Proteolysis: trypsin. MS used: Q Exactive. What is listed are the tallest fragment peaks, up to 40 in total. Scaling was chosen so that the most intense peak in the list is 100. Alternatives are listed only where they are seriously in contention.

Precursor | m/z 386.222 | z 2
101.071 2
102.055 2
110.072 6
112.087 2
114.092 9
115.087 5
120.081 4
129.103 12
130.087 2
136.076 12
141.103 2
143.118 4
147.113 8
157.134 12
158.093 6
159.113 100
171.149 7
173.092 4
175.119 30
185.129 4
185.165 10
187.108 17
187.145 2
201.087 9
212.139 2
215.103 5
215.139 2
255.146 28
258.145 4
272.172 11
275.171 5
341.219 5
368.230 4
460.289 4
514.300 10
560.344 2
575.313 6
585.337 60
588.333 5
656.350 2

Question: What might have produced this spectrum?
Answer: SVAELPR
Estimated probability: 95%

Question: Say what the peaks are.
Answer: immonium E 102.06, immonium R-NH3 112.09, y1-NH3 158.09, a2 159.11, internal-AE-CO 173.09, y1 175.12, b2 187.11, internal-AE 201.09, y2-NH3 255.15, b3 258.15, y2 272.17, y3-NH3 368.23, y4 514.30, y5 585.34